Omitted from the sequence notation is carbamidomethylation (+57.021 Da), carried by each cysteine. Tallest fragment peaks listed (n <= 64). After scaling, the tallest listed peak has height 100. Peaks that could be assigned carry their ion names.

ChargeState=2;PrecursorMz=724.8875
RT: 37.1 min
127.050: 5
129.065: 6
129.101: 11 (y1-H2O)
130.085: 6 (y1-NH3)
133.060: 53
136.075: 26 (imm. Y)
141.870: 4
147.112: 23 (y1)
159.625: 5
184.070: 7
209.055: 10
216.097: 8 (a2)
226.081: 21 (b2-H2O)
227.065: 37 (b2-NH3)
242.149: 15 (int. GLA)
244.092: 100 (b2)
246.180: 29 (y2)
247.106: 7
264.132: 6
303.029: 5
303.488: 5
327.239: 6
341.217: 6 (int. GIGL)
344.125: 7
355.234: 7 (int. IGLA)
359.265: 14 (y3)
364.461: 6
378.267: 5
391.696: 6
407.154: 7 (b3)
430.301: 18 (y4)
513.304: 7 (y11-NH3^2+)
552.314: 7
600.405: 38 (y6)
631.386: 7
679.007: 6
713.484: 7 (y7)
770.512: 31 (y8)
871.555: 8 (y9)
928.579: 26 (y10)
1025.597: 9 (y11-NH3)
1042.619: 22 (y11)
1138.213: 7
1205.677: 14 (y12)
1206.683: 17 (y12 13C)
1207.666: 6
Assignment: DQYNGTGIGLAIVK 0.99
Mods: none
Elemental formula: C64H105N17O21
Calculated monoisotopic mass: 1447.7671 Da
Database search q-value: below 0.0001
Protein match: histidine kinase (Fjoh_4842, A5FAC0)
Precursor neutral mass: 1447.760 Da

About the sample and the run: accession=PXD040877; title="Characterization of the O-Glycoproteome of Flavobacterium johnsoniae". The sample is from Flavobacterium johnsoniae UW101. Proteins were proteolysed with trypsin. Source instrument: Orbitrap Fusion Lumos.